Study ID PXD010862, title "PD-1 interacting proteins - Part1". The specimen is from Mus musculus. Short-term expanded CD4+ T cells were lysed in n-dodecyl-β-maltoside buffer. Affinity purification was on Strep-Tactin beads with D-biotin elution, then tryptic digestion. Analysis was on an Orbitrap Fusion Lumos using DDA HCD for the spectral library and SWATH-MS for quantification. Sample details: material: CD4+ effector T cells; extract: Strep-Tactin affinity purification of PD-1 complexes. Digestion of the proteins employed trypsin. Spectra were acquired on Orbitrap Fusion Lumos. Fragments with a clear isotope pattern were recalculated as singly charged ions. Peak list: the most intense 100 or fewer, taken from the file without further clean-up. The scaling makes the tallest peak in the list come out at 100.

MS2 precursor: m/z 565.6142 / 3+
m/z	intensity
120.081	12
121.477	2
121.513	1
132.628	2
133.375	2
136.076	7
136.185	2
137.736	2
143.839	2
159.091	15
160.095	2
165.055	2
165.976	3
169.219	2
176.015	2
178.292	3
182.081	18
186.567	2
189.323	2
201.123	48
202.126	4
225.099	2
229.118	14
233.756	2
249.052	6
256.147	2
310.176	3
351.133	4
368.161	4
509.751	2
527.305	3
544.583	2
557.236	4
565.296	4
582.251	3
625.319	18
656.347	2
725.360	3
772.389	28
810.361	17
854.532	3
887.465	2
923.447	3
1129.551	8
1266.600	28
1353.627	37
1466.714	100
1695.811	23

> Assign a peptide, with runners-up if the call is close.
* DLISHDELFSDIYK (very strong, 99%)

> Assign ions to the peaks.
310.176: y2 +YK
625.319: y5 +SDI
772.389: y6 +F
1129.551: y9 +DEL
1266.600: y10 +H
1353.627: y11 +S
1466.714: y12 +I
229.118: b2 +DL
810.361: b7
923.447: b8 +L
201.123: a2
225.099: int(SH)
120.081: immonium F
136.076: immonium Y
202.126: a2 13C

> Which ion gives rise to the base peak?
For m/z 1466.714, the assignment is y12: the last 12 residues (ISHDELFSDIYK), charge 1+.